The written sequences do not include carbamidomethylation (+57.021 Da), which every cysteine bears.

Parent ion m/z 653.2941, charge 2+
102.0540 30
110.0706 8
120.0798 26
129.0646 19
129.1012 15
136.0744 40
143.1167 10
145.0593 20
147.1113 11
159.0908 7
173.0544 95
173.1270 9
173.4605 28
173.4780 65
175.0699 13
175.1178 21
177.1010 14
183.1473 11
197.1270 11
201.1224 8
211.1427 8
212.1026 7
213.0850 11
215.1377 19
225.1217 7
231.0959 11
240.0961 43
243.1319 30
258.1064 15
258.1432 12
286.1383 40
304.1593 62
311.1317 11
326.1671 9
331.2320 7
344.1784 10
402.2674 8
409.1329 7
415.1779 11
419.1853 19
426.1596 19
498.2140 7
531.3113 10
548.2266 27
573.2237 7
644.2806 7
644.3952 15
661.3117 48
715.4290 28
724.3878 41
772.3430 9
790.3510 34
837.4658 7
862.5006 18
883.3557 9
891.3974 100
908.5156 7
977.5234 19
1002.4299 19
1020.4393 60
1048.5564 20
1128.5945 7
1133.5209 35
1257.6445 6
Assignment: (+43.01)-ELETELEDER (prob. 0.90)
Elemental formula: C52H84N14O25 | Theoretical neutral mass: 1304.5732 Da | Share of listed intensity explained: 54% | Cleavages seen: 9 of 9 | Taxon: Labeo rohita | Neutral mass: 1304.574 Da
Annotation:
102.0540 30 Imm-E
110.0706 8 ?
120.0798 26 ?
129.0646 19 ?
129.1012 15 ?
136.0744 40 ?
143.1167 10 ?
145.0593 20 a1
147.1113 11 ?
159.0908 7 ?
173.0544 95 b1
173.1270 9 ?
173.4605 28 ?
173.4780 65 ?
175.0699 13 ?
175.1178 21 y1
177.1010 14 ?
183.1473 11 ?
197.1270 11 ?
201.1224 8 ?
211.1427 8 ?
212.1026 7 ?
213.0850 11 internal ET-H2O
215.1377 19 internal LE-CO
225.1217 7 internal LE-H2O
231.0959 11 internal ET
240.0961 43 ?
243.1319 30 internal LE
258.1064 15 ?
258.1432 12 a2
286.1383 40 b2
304.1593 62 y2
311.1317 11 ?
326.1671 9 internal LET-H2O
331.2320 7 ?
344.1784 10 internal LET
402.2674 8 ?
409.1329 7 ?
415.1779 11 b3
419.1853 19 y3
426.1596 19 ?
498.2140 7 b4-H2O
531.3113 10 ?
548.2266 27 y4
573.2237 7 ?
644.2806 7 prec-H2O^2+
644.3952 15 ?
661.3117 48 y5
715.4290 28 ?
724.3878 41 ?
772.3430 9 y6-H2O
790.3510 34 y6
837.4658 7 ?
862.5006 18 ?
883.3557 9 ?
891.3974 100 y7
908.5156 7 ?
977.5234 19 ?
1002.4299 19 ?
1020.4393 60 y8
1048.5564 20 ?
1128.5945 7 ?
1133.5209 35 y9
1257.6445 6 ?

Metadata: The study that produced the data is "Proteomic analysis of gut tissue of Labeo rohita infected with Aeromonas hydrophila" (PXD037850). The sample analysed here came from Labeo rohita. The sample: material: intestine tissue; treatment: vehicle (PBS injection); time: 48 hours post infection. The digestion used trypsin. Acquisition: HCD on Orbitrap Fusion.